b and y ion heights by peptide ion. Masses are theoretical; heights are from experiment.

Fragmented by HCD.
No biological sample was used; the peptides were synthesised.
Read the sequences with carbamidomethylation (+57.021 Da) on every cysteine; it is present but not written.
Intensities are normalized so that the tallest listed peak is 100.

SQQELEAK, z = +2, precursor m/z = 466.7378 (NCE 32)
147.113	42	y1
216.098	81	b2
218.150	70	y2
347.193	35	y3
460.277	32	y4
589.319	41	y5
717.378	100	y6

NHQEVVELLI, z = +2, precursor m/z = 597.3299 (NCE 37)
132.102	31	y1
245.186	24	y2
252.109	36	b2
380.168	23	b3
509.210	44	b4
608.279	90	b5
707.347	56	b6
836.390	100	b7
949.474	17	b8

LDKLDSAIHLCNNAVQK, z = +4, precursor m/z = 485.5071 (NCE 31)
147.113	100	y1
229.118	19	b2
275.171	55	y2
357.213	35	b3
374.240	95	y3
422.889	13	b11^3+
423.224	16	y11^3+
445.277	55	y4
497.272	51	b9^2+
528.272	16	y14^3+
542.272	33	y9^2+
553.814	14	b10^2+
559.320	19	y5
585.324	29	b5
598.305	36	b16^3+
598.814	21	y10^2+
609.312	84	y16^3+
633.829	40	b11^2+
634.332	43	y11^2+
672.356	32	b6
677.848	30	y12^2+
690.851	51	b12^2+
735.362	28	y13^2+
743.393	29	b7
747.872	44	b13^2+
783.391	61	b14^2+
791.904	43	y14^2+

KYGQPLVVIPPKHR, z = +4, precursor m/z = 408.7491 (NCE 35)
175.119	30	y1
269.166	17	y4^2+
287.653	2	b5^2+
292.166	3	b2
312.178	7	y2
317.693	100	y5^2+
344.195	1	b6^2+
349.187	4	b3
374.235	9	y6^2+
385.917	2	y10^3+
423.769	3	y7^2+
440.273	5	y3
473.303	9	y8^2+
477.246	46	b4
537.326	48	y4
574.298	11	b5
634.378	95	y5
687.382	7	b6
747.462	16	y6
846.531	5	y7
945.599	1	y8

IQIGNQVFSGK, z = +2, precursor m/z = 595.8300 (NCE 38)
147.113	30	y1
204.134	14	y2
242.150	100	b2
291.166	24	y3
355.234	5	b3
438.235	43	y4
475.259	4	y9^2+
537.303	13	y5
665.362	4	y6
836.426	43	y8
949.510	47	y9